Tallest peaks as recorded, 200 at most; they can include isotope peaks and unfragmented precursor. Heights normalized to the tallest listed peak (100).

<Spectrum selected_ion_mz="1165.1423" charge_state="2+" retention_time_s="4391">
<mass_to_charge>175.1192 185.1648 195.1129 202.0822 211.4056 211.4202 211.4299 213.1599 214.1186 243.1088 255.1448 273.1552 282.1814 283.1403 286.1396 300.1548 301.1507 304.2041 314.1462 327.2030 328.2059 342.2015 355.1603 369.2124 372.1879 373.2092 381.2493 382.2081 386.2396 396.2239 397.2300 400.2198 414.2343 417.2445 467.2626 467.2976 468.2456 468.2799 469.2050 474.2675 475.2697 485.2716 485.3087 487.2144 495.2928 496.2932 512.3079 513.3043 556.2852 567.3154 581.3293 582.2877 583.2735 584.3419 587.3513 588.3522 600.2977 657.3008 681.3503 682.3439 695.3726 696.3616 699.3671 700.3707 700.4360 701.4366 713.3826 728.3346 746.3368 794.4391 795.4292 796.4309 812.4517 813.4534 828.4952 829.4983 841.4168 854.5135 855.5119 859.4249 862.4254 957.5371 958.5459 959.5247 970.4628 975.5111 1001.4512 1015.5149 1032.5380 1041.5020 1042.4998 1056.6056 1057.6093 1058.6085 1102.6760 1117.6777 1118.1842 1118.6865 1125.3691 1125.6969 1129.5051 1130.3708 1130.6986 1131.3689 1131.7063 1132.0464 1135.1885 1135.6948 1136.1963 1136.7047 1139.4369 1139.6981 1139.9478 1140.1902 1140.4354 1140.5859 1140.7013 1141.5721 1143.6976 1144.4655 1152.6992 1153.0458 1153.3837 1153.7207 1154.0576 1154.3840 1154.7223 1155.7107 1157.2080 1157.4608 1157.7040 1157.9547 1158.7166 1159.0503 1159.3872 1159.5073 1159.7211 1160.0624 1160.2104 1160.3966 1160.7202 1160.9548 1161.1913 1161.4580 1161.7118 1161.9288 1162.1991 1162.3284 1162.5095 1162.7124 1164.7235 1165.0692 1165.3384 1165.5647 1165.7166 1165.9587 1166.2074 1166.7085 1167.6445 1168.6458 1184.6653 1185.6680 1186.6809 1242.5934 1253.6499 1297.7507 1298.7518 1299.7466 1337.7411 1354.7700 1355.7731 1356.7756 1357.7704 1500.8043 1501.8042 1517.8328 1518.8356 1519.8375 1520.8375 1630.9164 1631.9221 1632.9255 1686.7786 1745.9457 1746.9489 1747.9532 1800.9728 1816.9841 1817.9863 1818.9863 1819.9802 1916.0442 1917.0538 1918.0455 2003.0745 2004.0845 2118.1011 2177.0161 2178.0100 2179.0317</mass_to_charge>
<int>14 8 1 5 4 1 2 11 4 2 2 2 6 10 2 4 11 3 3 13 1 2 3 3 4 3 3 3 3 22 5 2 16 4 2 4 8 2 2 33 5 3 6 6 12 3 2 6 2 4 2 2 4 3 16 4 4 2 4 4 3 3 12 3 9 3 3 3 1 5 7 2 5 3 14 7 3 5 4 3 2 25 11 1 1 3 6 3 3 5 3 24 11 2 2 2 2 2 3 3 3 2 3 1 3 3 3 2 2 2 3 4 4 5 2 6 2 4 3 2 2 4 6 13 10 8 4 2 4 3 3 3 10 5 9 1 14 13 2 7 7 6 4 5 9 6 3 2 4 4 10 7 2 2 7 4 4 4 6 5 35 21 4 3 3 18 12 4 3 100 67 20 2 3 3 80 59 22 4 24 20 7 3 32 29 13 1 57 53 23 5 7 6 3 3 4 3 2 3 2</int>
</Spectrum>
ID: LVNSVADLYGLQVEQLLGLER
Conf.: 0.99
Next best: none
Calculated mass: 2328.2689 Da | Precursor mass error: +0.5 ppm | Bonds covered: 18 of 20 | Protein match: DNA ligase (ligA, P72588) | Protein positions: 465-485 | Protein's organism: Synechocystis sp. | Measured neutral mass: 2328.270 Da | Residues the ladder does not order: L1-V2, L19-E20
Interpreted peaks: y1 at 175.12, a2 at 185.16, int. NS at 202.08, b2 at 213.16, int. VN at 214.12, int. VNS-H2O at 283.14, int. VAD at 286.14, int. ADL at 300.15, int. VNS at 301.15, b3 at 327.20, b3 iso1 at 328.21, int. NSVA at 372.19, a4 at 386.24, b4-H2O at 396.22, b4-H2O iso1 at 397.23, y3-NH3 at 400.22, b4 at 414.23, y3 at 417.24, y4 at 474.27, y4 iso1 at 475.27, a5 at 485.31, b5-H2O at 495.29, b5-H2O iso1 at 496.29, b5 at 513.30, b6-NH3 at 567.32, b6 at 584.34, y5 at 587.35, y5 iso1 at 588.35, b7-H2O at 681.35, b7-NH3 at 682.34, b7 at 699.37, b7 iso1 at 700.37, y6 at 700.44, y6 iso1 at 701.44, b8-H2O at 794.44, b8-NH3 at 795.43, b8-NH3 iso1 at 796.43, b8 at 812.45, b8 iso1 at 813.45, y7 at 828.50, y7 iso1 at 829.50, y8 at 957.54, y8 iso1 at 958.55, b9 at 975.51, b10-NH3 at 1015.51, b10 at 1032.54, y9 at 1056.61, y9 iso1 at 1057.61, y9 iso2 at 1058.61, y10-NH3 at 1167.64, y10-NH3 iso1 at 1168.65, y10 at 1184.67, y10 iso1 at 1185.67, y10 iso2 at 1186.68, y11 at 1297.75, y11 iso1 at 1298.75, y11 iso2 at 1299.75, y12-NH3 at 1337.74, y12 at 1354.77, y12 iso1 at 1355.77, y12 iso2 at 1356.78, y12 iso3 at 1357.77, y13-NH3 at 1500.80, b14 at 1501.80, y13 at 1517.83, y13 iso1 at 1518.84, y13 iso2 at 1519.84, y13 iso3 at 1520.84, y14 at 1630.92, y14 iso1 at 1631.92, y14 iso2 at 1632.93, y15 at 1745.95, y15 iso1 at 1746.95, y15 iso2 at 1747.95, y16 at 1816.98, y16 iso1 at 1817.99, y16 iso2 at 1818.99, y16 iso3 at 1819.98, y17 at 1916.04, y17 iso1 at 1917.05, y17 iso2 at 1918.05, y18 at 2003.07, y18 iso1 at 2004.08

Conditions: Organism: Synechocystis sp. PCC 6803 substr. GT-I. The proteins had been digested by trypsin. Data were collected with HCD fragmentation on Q Exactive HF.